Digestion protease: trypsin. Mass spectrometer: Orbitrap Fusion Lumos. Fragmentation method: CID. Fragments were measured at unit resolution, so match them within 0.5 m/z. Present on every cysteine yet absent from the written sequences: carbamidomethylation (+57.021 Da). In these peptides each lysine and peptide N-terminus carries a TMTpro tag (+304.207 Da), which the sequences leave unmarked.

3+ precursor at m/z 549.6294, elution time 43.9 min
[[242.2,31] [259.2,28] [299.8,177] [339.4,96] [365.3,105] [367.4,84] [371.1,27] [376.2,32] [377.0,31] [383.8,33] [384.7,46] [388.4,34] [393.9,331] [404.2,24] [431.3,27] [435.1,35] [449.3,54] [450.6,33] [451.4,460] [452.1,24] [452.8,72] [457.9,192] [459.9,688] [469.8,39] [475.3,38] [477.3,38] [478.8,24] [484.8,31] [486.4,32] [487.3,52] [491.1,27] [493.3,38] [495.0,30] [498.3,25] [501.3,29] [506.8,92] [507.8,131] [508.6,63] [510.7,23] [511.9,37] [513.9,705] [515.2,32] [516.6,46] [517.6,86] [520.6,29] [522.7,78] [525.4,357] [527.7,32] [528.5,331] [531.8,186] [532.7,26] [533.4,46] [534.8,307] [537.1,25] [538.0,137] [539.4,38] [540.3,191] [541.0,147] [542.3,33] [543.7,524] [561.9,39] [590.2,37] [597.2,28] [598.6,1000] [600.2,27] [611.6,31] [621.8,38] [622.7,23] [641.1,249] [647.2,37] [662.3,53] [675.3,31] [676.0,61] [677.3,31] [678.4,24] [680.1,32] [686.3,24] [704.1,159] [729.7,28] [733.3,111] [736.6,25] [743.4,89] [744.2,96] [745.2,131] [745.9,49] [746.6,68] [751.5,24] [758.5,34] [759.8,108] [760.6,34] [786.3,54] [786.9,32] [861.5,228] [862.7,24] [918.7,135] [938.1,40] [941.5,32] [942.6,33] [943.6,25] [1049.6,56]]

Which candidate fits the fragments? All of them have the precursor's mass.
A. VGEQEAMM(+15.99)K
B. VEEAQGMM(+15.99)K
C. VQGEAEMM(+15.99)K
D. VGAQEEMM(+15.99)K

VEEAQGMM(+15.99)K, choice B. Ion matches (b and y): 10 for A, 17 for B, 10 for C and 10 for D.

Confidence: 0.99
Fragment ions:
- y_2(2+), 299.8
- y_3(2+), 365.3
- b_4(2+), 367.4
- y_4(2+), 393.9
- y_1, 451.4
- y_5(2+), 457.9
- b_6(2+), 459.9
- b_7(2+), 525.4
- b_2, 533.4
- precursor-18(3+), 543.7
- y_2, 598.6
- b_4, 733.3
- b_5, 861.5
- b_5 13C, 862.7
- b_6, 918.7
- b_7, 1049.6